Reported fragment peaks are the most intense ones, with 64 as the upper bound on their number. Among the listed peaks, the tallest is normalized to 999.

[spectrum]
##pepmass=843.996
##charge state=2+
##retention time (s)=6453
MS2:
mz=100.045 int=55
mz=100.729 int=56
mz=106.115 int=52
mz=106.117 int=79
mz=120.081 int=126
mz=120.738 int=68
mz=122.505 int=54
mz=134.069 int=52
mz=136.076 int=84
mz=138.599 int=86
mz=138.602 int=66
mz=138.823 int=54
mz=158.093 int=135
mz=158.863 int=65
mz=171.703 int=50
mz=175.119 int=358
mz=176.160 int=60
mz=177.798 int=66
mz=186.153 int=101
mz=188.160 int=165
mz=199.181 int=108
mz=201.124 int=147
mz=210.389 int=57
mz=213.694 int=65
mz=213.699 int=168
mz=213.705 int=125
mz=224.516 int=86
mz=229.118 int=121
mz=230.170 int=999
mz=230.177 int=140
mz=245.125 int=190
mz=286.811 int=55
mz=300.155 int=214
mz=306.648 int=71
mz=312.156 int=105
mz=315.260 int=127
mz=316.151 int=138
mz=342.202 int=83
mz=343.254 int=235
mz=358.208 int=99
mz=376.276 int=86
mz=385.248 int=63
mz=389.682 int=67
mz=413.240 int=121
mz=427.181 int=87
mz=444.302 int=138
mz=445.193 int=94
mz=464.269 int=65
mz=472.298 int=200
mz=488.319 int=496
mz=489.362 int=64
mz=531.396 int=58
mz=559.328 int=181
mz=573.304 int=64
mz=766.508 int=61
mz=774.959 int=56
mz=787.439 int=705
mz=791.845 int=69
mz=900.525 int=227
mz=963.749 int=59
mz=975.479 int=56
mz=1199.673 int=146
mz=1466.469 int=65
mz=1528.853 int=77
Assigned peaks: y1 at 175.119; y4 at 488.319; b1 at 343.254; b2 at 472.298; b3 at 559.328; b5 at 787.439; b6 at 900.525; b9 at 1199.673; y1-NH3 at 158.093; y2-NH3 at 245.125; y3-NH3 at 358.208; a1 at 315.260; a2 at 444.302; int(LAD) at 300.155; int(SLD) at 316.151; int(LDI) at 342.202; int(DILA) at 413.240; int(ESLD) at 445.193; tag ion at 230.170
Possible sequences:
  (+229.16)-LESLDILADLLSR 99%
Mods: a TMT 6/10/11-plex tag on the N-terminus; Formula: C72[13C]4H132N17[15N]O24; Monoisotopic mass: 1685.9766 Da; Matched intensity: 58%; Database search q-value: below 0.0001; Protein match: Cullin-associated NEDD8-dissociated protein 1 (Cand1, Q9VKY2); Protein's organism: Drosophila melanogaster; Order taken from the database: L4-D5, L7-D9, L10-S12

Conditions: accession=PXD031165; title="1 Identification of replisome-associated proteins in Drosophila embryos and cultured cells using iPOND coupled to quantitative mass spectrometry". The sample comes from Drosophila melanogaster. Conditions of this sample: material: whole embryos; time: 3-5 h after egg laying (post-MZT); extract: iPOND streptavidin pull-down of EdU-labelled nascent chromatin; multiplexed conditions: EdU pulse and thymidine chase replicates. Digestion of the proteins employed trypsin. Method used for fragmentation: HCD.